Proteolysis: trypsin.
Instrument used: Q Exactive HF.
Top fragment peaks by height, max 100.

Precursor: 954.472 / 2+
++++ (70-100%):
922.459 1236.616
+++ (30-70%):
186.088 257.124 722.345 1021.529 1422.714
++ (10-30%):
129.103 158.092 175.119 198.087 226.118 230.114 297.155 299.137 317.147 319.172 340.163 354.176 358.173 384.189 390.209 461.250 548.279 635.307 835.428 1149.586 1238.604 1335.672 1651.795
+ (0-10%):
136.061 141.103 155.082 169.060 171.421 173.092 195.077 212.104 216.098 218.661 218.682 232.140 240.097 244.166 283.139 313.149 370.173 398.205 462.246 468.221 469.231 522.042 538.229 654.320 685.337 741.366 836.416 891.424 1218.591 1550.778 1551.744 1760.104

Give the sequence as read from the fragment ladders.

The precursor's neutral mass is 1906.929 Da, given m/z 954.472 and charge 2+.

The y-ion series, read from the C-terminus, with a start of 19.018 (water plus a proton):
y1 175.119: +156.101 = R
y2 232.140: +57.021 = G
y3 319.172: +87.032 = S
y4 390.209: +71.037 = A
y5 461.250: +71.041 = A
y6 548.279: +87.029 = S
y7 635.307: +87.028 = S
y8 722.345: +87.038 = S
y9 835.428: +113.083 = L/I
y10 922.459: +87.031 = S
y11 1021.529: +99.070 = V
y12 1149.586: +128.057 = Q
y13 1236.616: +87.030 = S
y 1422.714: +186.098 = possibly W, or S + V
y 1550.778: +128.064 = Q
Step from the last y ion to MH+: 357.16 = a stretch that the mass alone does not identify

Beginning at a proton (1.007), read the b ions from the N-terminus:
b2 186.088: +185.081 = possibly A + N, or G + Q
b3 257.124: +71.036 = A
b4 358.173: +101.049 = T

These steps get as far as [gap 185.081]ATQ[gap 186.098]SQVSLSSSAASGR, leaving the gaps open. L is written for L/I.

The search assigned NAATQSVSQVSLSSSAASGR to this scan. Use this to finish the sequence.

185.081: NA, 185.080 by calculation
186.098: SV, 186.100 by calculation
The whole peptide comes to 1906.934 Da, against 1906.929 measured.

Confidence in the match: 99%
Annotation: 155.082 -> int. AT-H2O, 158.092 -> a2, 169.060 -> b2-NH3, 173.092 -> int. AT, 175.119 -> y1, 186.088 -> b2, 198.087 -> int. QS-H2O, 212.104 -> int. TQ-H2O, 216.098 -> int. QS, 230.114 -> int. TQ, 232.140 -> y2, 240.097 -> b3-NH3, 257.124 -> b3, 299.137 -> int. TQS-H2O, 317.147 -> int. TQS, 319.172 -> y3, 340.163 -> b4-H2O, 358.173 -> b4, 390.209 -> y4, 461.250 -> y5, 468.221 -> b5-H2O, 548.279 -> y6, 635.307 -> y7, 654.320 -> b7-H2O, 722.345 -> y8, 835.428 -> y9, 922.459 -> y10, 1021.529 -> y11, 1149.586 -> y12, 1236.616 -> y13, 1422.714 -> y15, 1550.778 -> y16